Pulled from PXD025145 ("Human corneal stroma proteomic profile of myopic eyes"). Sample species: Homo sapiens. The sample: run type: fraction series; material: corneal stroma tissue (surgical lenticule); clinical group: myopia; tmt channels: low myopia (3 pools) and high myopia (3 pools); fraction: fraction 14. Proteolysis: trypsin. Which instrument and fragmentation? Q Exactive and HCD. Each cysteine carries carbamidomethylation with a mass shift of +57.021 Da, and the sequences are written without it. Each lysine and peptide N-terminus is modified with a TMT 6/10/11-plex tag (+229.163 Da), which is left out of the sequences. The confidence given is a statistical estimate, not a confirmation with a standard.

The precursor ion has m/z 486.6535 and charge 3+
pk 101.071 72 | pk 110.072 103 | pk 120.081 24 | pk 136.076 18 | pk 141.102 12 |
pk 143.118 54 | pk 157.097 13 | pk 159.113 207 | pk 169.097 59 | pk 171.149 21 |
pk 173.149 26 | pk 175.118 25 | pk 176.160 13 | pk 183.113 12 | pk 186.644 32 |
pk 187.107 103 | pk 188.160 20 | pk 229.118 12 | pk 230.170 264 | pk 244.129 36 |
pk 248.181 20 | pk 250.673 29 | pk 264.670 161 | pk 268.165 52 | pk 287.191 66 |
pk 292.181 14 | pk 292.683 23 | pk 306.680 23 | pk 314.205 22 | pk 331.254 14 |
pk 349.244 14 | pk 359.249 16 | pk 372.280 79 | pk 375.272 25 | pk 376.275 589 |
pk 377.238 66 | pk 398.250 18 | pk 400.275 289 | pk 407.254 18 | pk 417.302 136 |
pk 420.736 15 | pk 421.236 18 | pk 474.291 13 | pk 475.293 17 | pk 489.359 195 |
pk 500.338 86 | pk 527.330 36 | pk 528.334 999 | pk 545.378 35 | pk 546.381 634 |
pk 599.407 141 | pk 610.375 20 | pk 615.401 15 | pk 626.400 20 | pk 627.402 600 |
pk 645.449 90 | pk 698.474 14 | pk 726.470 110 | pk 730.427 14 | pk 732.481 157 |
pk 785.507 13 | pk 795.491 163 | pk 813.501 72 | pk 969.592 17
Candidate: GIQVVSVGIK
Est. probability: 0.99
Modified residues: only the fixed ones | Elemental formula: C61[13C]8H122N14[15N]2O17 | Calculated mass: 1456.9383 Da | Bond coverage: 9 of 9 | Source protein: Collagen alpha-1(VI) chain (COL6A1, P12109) | Residues: 748-757 | Organism: Homo sapiens | Stretches of unproven order: none
Fragment ions: 528.33 (b3), 546.38 (y3), 627.40 (b4), 376.28 (y1), 400.28 (b2), 230.17 (intact tag), 159.11 (internal VS-CO), 489.36 (y2), 795.49 (b6-H2O), 732.48 (y5), 599.41 (a4), 726.47 (b5), 187.11 (internal VS), 645.45 (y4), 500.34 (a3), 372.28 (a2), 813.50 (b6), 101.07 (Q immonium), 287.19 (b1), 169.10 (internal VS-H2O), 244.13 (internal SVG), 610.38 (b4-NH3), 969.59 (b8), 359.25 (y1-NH3), 698.47 (a5), 157.10 (internal VG), 785.51 (a6)